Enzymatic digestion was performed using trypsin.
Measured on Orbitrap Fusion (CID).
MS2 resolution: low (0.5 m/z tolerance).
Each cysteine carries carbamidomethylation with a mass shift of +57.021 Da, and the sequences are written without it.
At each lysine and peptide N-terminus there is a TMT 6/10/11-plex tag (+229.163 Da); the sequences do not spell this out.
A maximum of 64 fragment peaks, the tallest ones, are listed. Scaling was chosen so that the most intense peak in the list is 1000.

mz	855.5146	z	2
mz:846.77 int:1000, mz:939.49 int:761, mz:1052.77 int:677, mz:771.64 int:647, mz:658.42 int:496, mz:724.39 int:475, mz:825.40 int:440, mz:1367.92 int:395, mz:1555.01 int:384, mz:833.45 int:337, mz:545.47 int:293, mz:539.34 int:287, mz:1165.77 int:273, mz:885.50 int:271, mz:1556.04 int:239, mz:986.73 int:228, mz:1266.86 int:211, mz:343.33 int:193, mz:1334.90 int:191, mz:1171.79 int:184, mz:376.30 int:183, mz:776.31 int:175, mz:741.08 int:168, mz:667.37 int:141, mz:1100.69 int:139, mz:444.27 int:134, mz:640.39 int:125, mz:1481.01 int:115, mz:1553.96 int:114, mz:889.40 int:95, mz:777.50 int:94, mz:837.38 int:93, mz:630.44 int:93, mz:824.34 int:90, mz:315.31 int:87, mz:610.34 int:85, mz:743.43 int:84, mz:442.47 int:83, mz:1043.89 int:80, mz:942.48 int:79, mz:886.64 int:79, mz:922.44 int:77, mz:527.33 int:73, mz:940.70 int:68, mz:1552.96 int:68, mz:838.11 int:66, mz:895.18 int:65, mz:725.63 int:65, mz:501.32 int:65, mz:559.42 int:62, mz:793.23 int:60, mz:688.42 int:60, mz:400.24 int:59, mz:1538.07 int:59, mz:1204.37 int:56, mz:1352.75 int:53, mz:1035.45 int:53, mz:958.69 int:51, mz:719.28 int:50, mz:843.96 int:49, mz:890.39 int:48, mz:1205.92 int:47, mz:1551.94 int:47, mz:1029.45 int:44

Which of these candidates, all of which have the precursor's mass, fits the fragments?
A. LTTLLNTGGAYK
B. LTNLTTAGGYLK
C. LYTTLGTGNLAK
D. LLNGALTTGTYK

It's A: LTTLLNTGGAYK.

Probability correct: 0.99
Fragment matches:
315.31	a1
343.33	b1
376.30	y1
444.27	b2
527.33	b3-H2O
539.34	y2
545.47	b3
610.34	y3
630.44	a4
640.39	b4-H2O
658.42	b4
667.37	y4
724.39	y5
743.43	a5
771.64	b5
825.40	y6
846.77	precursor-H2O(2+)
885.50	b6
886.64	b6 13C
922.44	y7-NH3
939.49	y7
958.69	a7
986.73	b7
1043.89	b8
1052.77	y8
1100.69	b9
1165.77	y9
1171.79	b10
1266.86	y10
1334.90	b11
1367.92	y11